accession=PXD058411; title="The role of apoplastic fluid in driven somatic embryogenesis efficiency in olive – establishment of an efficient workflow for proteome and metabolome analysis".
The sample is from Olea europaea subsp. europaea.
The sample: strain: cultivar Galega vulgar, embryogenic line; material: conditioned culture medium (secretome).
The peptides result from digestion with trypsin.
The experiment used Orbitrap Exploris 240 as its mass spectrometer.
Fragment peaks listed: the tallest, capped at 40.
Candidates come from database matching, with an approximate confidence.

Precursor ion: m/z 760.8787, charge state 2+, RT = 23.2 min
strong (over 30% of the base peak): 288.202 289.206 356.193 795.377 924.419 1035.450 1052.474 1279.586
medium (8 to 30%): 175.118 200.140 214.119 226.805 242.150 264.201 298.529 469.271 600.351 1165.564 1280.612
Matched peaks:
* 175.118 = y1
* 795.377 = y7
* 924.419 = y8
* 1052.474 = y9
* 1165.564 = y10
* 1279.586 = y11
* 242.150 = b3
* 356.193 = b4
* 469.271 = b5
* 1035.450 = y9-17
* 214.119 = VN internal
Best candidate: AAVNIQENAQGSYR, 90%
PTMs: none; Molecular formula: C63H101N21O23; Theoretical neutral mass: 1519.7379 Da; Intensity explained: 69%; Backbone bonds with an ion: 6 of 13; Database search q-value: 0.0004